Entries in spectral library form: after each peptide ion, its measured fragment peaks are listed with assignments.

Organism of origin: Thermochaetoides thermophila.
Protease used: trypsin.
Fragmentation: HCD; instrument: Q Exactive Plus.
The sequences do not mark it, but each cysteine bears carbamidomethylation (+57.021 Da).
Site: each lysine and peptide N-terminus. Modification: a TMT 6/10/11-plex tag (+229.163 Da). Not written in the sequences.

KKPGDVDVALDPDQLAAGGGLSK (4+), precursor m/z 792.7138
101.0707;2 = immonium Q
101.5050;2
101.5607;2
173.4704;3
213.0866;5 = internal-DP
230.1128;6
230.1697;6 = intact tag
248.1799;3
328.1132;2 = internal-DPD
328.1963;2
341.1445;15 = internal-PDQ
345.1396;2
376.2746;10 = y1
454.2282;2 = internal-PDQL
456.1725;3 = internal-DPDQ
463.3066;29 = y2
476.6303;2 = b7 3+
533.3331;4 = b9 3+
571.3636;2
576.3912;7 = y3
607.3961;10 = b5 2+
609.0351;3
609.3701;27 = b11 3+
633.4122;12 = y4
679.7316;2
680.0641;9 = b13 3+
685.7388;14
690.4337;19 = y5
712.8969;2
713.4165;4
713.9508;2
714.4445;12 = b7 2+
716.7480;2
717.0804;3
722.4136;2
722.7498;18 = b14 3+
745.7792;2
746.4502;2
747.4553;44 = y6
748.9156;2
754.4415;2
760.4451;8 = b15 3+
763.4766;2
763.9786;8 = b8 2+
784.1224;2 = b16 3+
799.0038;2
799.4969;18 = b9 2+
818.4926;27 = y7
833.4700;3
855.5417;3
856.0389;20 = b10 2+
889.5295;17 = y8
904.5480;2 = b11-H2O 2+
913.0510;11
913.5516;100 = b11 2+
1002.6210;2 = y9
1019.0911;3
1019.5916;22 = b13 2+
1028.1060;2
1069.6255;3
1083.1200;3
1083.6207;20 = b14 2+
1140.1669;2 = b15 2+
1175.6771;2 = b16 2+
P(correct): 99%